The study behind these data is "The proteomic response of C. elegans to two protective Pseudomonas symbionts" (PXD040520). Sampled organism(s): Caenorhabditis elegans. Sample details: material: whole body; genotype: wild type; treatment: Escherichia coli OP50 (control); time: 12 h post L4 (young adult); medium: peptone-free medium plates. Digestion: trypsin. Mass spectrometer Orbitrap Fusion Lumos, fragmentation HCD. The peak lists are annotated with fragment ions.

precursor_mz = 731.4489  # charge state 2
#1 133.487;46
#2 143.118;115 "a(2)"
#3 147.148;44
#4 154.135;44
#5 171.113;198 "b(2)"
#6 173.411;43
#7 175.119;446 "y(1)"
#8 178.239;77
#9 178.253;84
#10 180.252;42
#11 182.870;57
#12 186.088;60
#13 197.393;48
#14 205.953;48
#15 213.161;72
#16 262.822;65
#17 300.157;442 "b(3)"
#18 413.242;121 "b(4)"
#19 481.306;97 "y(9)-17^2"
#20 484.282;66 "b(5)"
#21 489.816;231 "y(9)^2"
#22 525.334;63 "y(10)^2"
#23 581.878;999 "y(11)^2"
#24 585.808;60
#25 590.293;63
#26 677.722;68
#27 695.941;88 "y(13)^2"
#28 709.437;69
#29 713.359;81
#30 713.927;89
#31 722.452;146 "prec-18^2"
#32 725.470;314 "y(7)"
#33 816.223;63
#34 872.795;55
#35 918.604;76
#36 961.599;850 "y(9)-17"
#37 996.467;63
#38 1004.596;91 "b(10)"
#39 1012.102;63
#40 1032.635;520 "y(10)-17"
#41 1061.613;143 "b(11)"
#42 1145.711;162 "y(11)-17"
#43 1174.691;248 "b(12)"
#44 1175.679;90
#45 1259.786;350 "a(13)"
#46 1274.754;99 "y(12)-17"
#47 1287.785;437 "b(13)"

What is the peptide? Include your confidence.
AVEIAPRPVAGLLR - very high, 99%

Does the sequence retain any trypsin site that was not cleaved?
Missed sites: 0.